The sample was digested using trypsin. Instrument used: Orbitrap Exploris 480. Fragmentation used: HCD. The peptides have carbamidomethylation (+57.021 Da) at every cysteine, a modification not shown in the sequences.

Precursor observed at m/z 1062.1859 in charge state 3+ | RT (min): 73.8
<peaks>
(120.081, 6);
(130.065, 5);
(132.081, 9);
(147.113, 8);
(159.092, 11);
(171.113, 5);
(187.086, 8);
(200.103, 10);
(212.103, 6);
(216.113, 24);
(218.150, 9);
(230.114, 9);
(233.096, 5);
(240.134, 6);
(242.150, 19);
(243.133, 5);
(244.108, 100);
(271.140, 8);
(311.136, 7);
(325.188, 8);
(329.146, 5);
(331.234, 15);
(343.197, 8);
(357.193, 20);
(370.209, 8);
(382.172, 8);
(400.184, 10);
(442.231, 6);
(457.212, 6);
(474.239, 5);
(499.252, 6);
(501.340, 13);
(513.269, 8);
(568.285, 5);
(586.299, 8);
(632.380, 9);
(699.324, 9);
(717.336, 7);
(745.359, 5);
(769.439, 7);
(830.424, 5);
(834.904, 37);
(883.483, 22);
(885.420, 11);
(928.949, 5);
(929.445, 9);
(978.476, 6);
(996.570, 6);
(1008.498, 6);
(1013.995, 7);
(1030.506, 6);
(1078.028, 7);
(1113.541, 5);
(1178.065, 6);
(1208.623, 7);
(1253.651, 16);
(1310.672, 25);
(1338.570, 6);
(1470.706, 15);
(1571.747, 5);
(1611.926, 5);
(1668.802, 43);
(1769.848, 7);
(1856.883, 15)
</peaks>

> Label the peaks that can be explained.
ion	m/z
y1 +K	147.113
y2 +A	218.150
y3 +L	331.234
y5 +GI	501.340
y6 +M	632.380
y7 +H	769.439
y9 +GG	883.483
y10 +L	996.570
y12 +PC	1253.651
y13 +G	1310.672
y14 +C	1470.706
y15 +T	1571.747
y16 +P	1668.802
y16(2+)	834.904
y17 +T	1769.848
y18 +S	1856.883
y18(2+)	928.949
y19(2+) +V	978.476
y20(2+) +A	1013.995
y22(2+) +GA	1078.028
y23(2+) +A	1113.541
y24(2+) +E	1178.065
b2 +GW	244.108
b3 +I	357.193
b5 +QT	586.299
b6 +M	717.336
b7 +I	830.424
b9 +EA	1030.506
b5-18	568.285
b6-18	699.324
a2	216.113
int. AV	171.113
int. AGA	200.103
int. QT-18	212.103
int. QT	230.114
int. TM	233.096
int. IQ	242.150
int. IE	243.133
int. AGAA	271.140
int. IQT-18	325.188
int. EAGA	329.146
int. IQT	343.197
int. IQTM	474.239
immonium W	159.092
y18(2+) isotope	929.445

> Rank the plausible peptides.
GWIQTMIEAGAAVSTPTCGPCLGGHMGILAK, probability 99%

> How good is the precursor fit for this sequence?
Calculated m/z 1062.1852 implies an error of +0.7 ppm.

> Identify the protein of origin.
3-isopropylmalate dehydratase large subunit (leuC, A0A857DJJ4), residues 344 to 374.

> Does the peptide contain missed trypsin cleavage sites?
No site was missed.